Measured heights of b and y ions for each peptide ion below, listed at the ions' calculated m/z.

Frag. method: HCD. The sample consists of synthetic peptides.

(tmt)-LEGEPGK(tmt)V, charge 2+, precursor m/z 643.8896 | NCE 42
1) x=343.254 | height=330 | label=b1
2) x=472.297 | height=450 | label=b2
3) x=475.344 | height=60 | label=y2
4) x=529.318 | height=210 | label=b3
5) x=532.366 | height=80 | label=y3
6) x=585.350 | height=90 | label=b7++
7) x=629.418 | height=999 | label=y4
8) x=658.361 | height=679 | label=b4
9) x=755.414 | height=40 | label=b5
10) x=758.461 | height=50 | label=y5
11) x=812.435 | height=40 | label=b6
12) x=815.482 | height=160 | label=y6
13) x=944.525 | height=130 | label=y7

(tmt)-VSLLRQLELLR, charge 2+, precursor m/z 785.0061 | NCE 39
1) x=175.119 | height=999 | label=y1
2) x=288.203 | height=70 | label=y2
3) x=329.239 | height=220 | label=b1
4) x=399.774 | height=50 | label=b5++
5) x=401.287 | height=320 | label=y3
6) x=416.271 | height=120 | label=b2
7) x=520.345 | height=40 | label=b7++
8) x=529.355 | height=120 | label=b3
9) x=530.330 | height=50 | label=y4
10) x=584.866 | height=270 | label=b8++
11) x=620.890 | height=50 | label=y10++
12) x=641.408 | height=200 | label=b9++
13) x=642.439 | height=100 | label=b4
14) x=643.414 | height=40 | label=y5
15) x=697.950 | height=200 | label=b10++
16) x=771.472 | height=110 | label=y6
17) x=798.540 | height=60 | label=b5
18) x=1039.682 | height=30 | label=b7
19) x=1168.725 | height=140 | label=b8
20) x=1240.774 | height=30 | label=y10
21) x=1281.809 | height=60 | label=b9
22) x=1394.893 | height=140 | label=b10

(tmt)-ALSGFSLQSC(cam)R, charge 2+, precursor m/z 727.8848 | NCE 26
1) x=301.207 | height=999 | label=b1
2) x=414.291 | height=500 | label=b2
3) x=1041.478 | height=999 | label=y9
4) x=1154.562 | height=999 | label=y10

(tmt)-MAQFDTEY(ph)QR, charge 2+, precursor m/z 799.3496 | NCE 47
1) x=175.119 | height=939 | label=y1
2) x=303.178 | height=150 | label=y2
3) x=361.211 | height=999 | label=b1
4) x=432.248 | height=719 | label=b2
5) x=546.207 | height=240 | label=y3
6) x=560.306 | height=659 | label=b3
7) x=675.250 | height=50 | label=y4
8) x=707.375 | height=110 | label=b4
9) x=776.297 | height=270 | label=y5
10) x=822.402 | height=340 | label=b5
11) x=891.324 | height=20 | label=y6
12) x=923.449 | height=50 | label=b6
13) x=1052.492 | height=40 | label=b7